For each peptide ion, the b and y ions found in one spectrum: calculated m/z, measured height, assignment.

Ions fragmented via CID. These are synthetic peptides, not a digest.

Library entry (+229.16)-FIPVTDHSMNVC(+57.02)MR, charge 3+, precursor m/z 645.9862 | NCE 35
306.159	3	y2+
377.239	29	b1+
449.191	3	y7++
466.190	21	y3+
490.323	84	b2+
517.720	61	y8++
520.292	68	b7++
563.808	82	b8++
565.258	34	y4+
575.234	15	y9++
587.375	3	b3+
625.757	27	y10++
629.329	15	b9++
675.292	3	y11++
679.301	40	y5+
686.444	60	b4+
723.818	8	y12++
735.884	27	b11++
780.360	2	y13++
787.492	24	b5+
810.342	71	y6+
815.900	11	b12++
881.420	18	b13++
897.374	97	y7+
902.518	100	b6+
1034.433	6	y8+
1149.460	3	y9+
1250.507	2	y10+

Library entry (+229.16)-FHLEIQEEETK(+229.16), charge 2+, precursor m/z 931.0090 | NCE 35
376.276	21	y1+
377.239	35	b1+
477.323	36	y2+
514.298	56	b2+
606.366	26	y3+
627.382	39	b3+
628.330	9	b8++
692.851	1	b9++
735.409	42	y4+
743.375	27	b10++
756.424	100	b4+
864.451	41	y5+
869.508	49	b5+
992.510	44	y6+
997.567	29	b6+
1105.594	78	y7+
1126.609	29	b7+
1234.636	66	y8+
1255.652	24	b8+
1347.720	49	y9+
1384.695	29	b9+
1484.779	39	y10+
1485.742	24	b10+

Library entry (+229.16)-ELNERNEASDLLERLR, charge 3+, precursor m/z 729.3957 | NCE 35
288.203	8	y2+
359.213	8	b1+
400.261	36	y6++
436.245	5	b5++
444.304	15	y3+
457.775	3	y7++
472.297	3	b2+
493.267	13	b6++
536.809	13	y9++
557.788	28	b7++
573.347	5	y4+
586.340	8	b3+
593.307	5	b8++
601.330	8	y10++
636.823	8	b9++
658.352	13	y11++
686.431	8	y5+
694.336	100	b10++
715.382	72	b4+
736.402	5	y12++
750.878	8	b11++
799.515	41	y6+
800.924	15	y13++
807.420	15	b12++
857.945	5	y14++
871.484	26	b5+
871.942	18	b13++
914.542	15	y7+
949.992	10	b14++
985.526	13	b6+
1006.534	44	b15++
1072.611	5	y9+
1114.569	5	b7+
1387.665	10	b10+

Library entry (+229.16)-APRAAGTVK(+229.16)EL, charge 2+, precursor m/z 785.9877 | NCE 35
301.207	7	b1+
554.361	5	b3+
587.361	1	y9++
618.402	9	y3+
625.398	2	b4+
635.888	21	y10++
655.919	28	b9++
696.435	4	b5+
717.471	4	y4+
720.440	100	b10++
753.457	7	b6+
818.518	1	y5+
854.505	1	b7+
875.540	6	y6+
946.577	7	y7+
953.573	5	b8+
1017.614	13	y8+
1270.768	8	y10+

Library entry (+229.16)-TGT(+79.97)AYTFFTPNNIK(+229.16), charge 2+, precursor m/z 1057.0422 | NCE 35
331.218	6	b1+
376.276	33	y1+
388.239	4	b2+
489.360	20	y2+
531.811	6	y7++
569.253	12	b3+
603.403	37	y3+
605.345	4	y8++
640.290	12	b4+
655.869	4	y9++
717.446	10	y4+
737.401	6	y10++
772.919	6	y11++
803.354	33	b5+
814.498	100	y5+
863.426	4	y12++
891.937	8	y13++
904.401	4	b6+
915.546	55	y6+
1062.615	18	y7+
1198.538	24	b8+
1209.683	43	y8+
1299.586	8	b9+
1310.731	43	y9+
1473.794	31	y10+
1510.682	4	b11+
1544.831	75	y11+
1624.725	6	b12+
1737.809	14	b13+

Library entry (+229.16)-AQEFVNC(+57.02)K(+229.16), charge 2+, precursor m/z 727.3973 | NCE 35
301.207	32	b1+
375.212	2	y4++
376.276	28	y1+
429.266	34	b2+
536.306	57	y2+
558.308	84	b3+
577.297	2	y7++
650.349	96	y3+
705.377	75	b4+
749.418	49	y4+
804.445	60	b5+
896.486	100	y5+
918.488	38	b6+
1025.529	49	y6+
1078.519	15	b7+
1153.587	55	y7+

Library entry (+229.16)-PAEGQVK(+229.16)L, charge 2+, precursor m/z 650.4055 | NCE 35
398.260	13	b2+
489.360	22	y2+
527.303	43	b3+
584.858	100	b7++
588.428	13	y3+
712.383	16	b5+
716.487	5	y4+
773.508	45	y5+
811.451	15	b6+
902.551	14	y6+
973.588	8	y7+